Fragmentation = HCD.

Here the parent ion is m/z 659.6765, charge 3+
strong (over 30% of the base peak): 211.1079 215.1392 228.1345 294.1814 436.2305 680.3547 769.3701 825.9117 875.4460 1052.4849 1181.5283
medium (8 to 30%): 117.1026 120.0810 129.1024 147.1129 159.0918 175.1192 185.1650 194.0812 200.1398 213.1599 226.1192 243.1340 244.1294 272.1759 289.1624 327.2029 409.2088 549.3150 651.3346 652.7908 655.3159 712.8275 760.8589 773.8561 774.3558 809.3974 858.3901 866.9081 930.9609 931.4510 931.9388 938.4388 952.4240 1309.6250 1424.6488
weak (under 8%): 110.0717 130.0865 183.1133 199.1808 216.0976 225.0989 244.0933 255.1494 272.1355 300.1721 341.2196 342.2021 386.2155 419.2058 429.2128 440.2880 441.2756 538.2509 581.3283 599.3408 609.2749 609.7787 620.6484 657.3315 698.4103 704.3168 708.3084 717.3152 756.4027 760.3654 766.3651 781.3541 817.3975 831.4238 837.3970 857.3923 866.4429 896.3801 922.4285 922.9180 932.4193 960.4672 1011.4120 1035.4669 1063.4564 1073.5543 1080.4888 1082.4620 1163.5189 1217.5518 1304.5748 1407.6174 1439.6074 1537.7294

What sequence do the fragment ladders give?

The precursor sits at m/z 659.6765 with charge 3+, so the neutral mass is 1976.008 Da.

y ladder as read from the C-terminus, with water plus a proton (19.018) as the base:
y1 175.1192: +156.1014 = R
y2 289.1624: +114.0432 = N
y3 436.2305: +147.0681 = F
y4 549.3150: +113.0845 = L/I
y5 680.3547: +131.0397 = M
y6 809.3974: +129.0427 = E
y7 938.4388: +129.0414 = E
y8 1052.4849: +114.0461 = N
y9 1181.5283: +129.0434 = E
y10 1309.6250: +128.0967 = K
y11 1424.6488: +115.0238 = D
y12 1537.7294: +113.0806 = L/I
Last y ion to whole peptide (MH+): 439.29 = a gap that this step does not resolve

Beginning at a proton (1.007), read the b ions from the N-terminus:
b2 228.1345: +227.1272 = tentatively A + R, or L/I + N, or Q + V, order unknown
b3 327.2029: +99.0684 = V
b4 440.2880: +113.0851 = L/I

Result: [227.1272]VLLDKENEEMLFNR, incomplete where a mass is shown. Mass does not tell L from I, so L stands for either.

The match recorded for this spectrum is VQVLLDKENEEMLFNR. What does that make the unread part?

227.1272: VQ, 227.127 by calculation
Whole peptide: calculated 1976.004 Da, measured 1976.008.

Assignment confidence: 99%
Marked peaks: {"immonium F": 120.0810, "y1+": 175.1192, "internal-VL-CO": 185.1650, "a2+": 200.1398, "b2-NH3+": 211.1079, "internal-VL": 213.1599, "internal-EN-CO": 216.0976, "b2+": 228.1345, "internal-EN": 244.0933, "internal-DK": 244.1294, "y2-NH3+": 272.1355, "y2+": 289.1624, "b3+": 327.2029, "internal-QVL": 341.2196, "internal-LLD": 342.2021, "y3-NH3+": 419.2058, "y3+": 436.2305, "b4+": 440.2880, "y4+": 549.3150, "y10++": 655.3159, "y5+": 680.3547, "y11-NH3++": 704.3168, "y11++": 712.8275, "y12-H2O++": 760.3654, "y12-NH3++": 760.8589, "y12++": 769.3701, "y6+": 809.3974, "y13-NH3++": 817.3975, "y13++": 825.9117, "y14-H2O++": 866.4429, "y14++": 875.4460, "y15-NH3++": 930.9609, "y7+": 938.4388, "y8-NH3+": 1035.4669, "y8+": 1052.4849, "y9-H2O+": 1163.5189, "y9+": 1181.5283, "y10+": 1309.6250, "y11-NH3+": 1407.6174, "y11+": 1424.6488, "y12+": 1537.7294}